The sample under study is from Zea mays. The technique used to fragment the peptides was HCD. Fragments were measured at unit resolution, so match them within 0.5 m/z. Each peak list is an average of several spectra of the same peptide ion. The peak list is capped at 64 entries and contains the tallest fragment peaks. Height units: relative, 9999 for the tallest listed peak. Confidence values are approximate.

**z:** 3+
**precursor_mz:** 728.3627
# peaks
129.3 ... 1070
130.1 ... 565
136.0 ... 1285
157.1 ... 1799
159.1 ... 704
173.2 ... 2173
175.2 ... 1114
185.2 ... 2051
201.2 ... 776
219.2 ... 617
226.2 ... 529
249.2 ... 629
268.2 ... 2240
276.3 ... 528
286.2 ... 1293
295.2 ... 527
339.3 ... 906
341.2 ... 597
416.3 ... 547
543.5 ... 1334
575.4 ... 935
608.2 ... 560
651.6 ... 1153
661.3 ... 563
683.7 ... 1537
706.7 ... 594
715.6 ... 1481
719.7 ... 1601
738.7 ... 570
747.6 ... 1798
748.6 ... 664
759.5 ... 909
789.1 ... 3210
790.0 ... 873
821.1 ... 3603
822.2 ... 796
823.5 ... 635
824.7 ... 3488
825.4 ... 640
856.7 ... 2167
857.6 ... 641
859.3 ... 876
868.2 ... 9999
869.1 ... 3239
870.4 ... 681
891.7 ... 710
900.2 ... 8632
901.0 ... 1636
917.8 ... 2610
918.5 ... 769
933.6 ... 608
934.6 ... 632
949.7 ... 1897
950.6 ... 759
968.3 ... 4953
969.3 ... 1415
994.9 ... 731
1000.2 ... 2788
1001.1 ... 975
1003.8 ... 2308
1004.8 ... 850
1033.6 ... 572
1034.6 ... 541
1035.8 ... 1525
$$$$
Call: IATVSAFQSEGLRPMM[Oxidation]WSR - 55%; alternatively IATVSAFQSEGLRPM[Oxidation]MWSR - 35%
Peak labels under the best match:
157.1 a2 or y1-H2O
159.1 immonium W
175.2 y1
185.2 b2
268.2 b3-H2O
286.2 b3
543.5 b6
575.4 y9^2
683.7 y11^2
747.6 y12^2
821.1 y13^2
823.5 y6
856.7 y14^2
868.2 b16^2
900.2 y15^2
949.7 y16^2
1000.2 y17^2
1035.8 y18^2